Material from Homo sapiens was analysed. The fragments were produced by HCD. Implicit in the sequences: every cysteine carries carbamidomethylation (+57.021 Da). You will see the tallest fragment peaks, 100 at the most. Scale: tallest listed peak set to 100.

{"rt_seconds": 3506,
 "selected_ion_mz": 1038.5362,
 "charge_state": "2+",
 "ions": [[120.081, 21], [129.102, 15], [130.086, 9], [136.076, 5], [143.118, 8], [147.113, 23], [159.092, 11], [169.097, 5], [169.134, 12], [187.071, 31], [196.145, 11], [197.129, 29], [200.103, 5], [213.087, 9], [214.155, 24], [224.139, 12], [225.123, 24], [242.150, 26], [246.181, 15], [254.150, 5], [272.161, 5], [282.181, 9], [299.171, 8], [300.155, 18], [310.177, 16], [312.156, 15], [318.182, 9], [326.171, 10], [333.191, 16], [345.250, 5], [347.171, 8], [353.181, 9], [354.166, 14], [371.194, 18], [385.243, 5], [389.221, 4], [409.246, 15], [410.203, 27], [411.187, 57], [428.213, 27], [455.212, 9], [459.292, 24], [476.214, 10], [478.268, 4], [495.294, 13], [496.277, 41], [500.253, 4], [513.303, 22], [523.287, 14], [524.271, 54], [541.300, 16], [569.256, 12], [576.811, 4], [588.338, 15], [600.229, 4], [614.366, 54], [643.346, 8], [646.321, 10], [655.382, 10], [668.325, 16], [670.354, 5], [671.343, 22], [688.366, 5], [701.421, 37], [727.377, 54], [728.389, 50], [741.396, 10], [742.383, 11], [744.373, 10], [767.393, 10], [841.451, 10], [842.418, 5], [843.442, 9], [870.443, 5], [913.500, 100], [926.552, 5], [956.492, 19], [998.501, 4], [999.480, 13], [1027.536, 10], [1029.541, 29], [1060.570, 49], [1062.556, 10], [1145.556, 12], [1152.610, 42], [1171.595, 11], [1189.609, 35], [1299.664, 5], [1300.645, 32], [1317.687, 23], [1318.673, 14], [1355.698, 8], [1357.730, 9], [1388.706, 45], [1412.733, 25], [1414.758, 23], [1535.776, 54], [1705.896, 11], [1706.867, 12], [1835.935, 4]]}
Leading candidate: QLEGIFAQEFPDLENVVK
Conf.: 0.99
Modified residues: none
Error: +0.2 ppm
Matched intensity: 62%
Bond coverage: 14 of 17
From protein: Deoxyribonuclease-2-alpha (DNASE2, O00115)
Precursor neutral mass: 2075.058 Da
Matched peaks: 120.081 -> Imm-F | 129.102 -> y1-H2O | 130.086 -> y1-NH3 | 147.113 -> y1 | 187.071 -> internal EG | 200.103 -> internal AQ | 213.087 -> internal PD | 214.155 -> a2 | 224.139 -> b2-H2O | 225.123 -> b2-NH3 | 242.150 -> b2 | 246.181 -> y2 | 300.155 -> internal LEG | 318.182 -> internal GIF | 326.171 -> internal PDL | 345.250 -> y3 | 347.171 -> internal FAQ | 353.181 -> b3-H2O | 354.166 -> b3-NH3 | 371.194 -> b3 | 389.221 -> internal GIFA | 410.203 -> b4-H2O | 411.187 -> b4-NH3 | 428.213 -> b4 | 455.212 -> internal PDLE | 459.292 -> y4 | 476.214 -> internal FAQE | 513.303 -> a5 | 523.287 -> b5-H2O | 524.271 -> b5-NH3 | 541.300 -> b5 | 569.256 -> internal PDLEN | 588.338 -> y5 | 668.325 -> internal PDLENV | 670.354 -> b6-H2O | 671.343 -> b6-NH3 | 688.366 -> b6 | 701.421 -> y6 | 741.396 -> b7-H2O | 742.383 -> b7-NH3 | 870.443 -> b8-NH3 | 913.500 -> y8 | 998.501 -> b9-H2O | 999.480 -> b9-NH3 | 1029.541 -> parent-H2O 2+ | 1060.570 -> y9 | 1145.556 -> b10-H2O | 1171.595 -> y10-H2O | 1189.609 -> y10 | 1299.664 -> y11-H2O | 1300.645 -> y11-NH3 | 1388.706 -> y12 | 1535.776 -> y13 | 1705.896 -> y15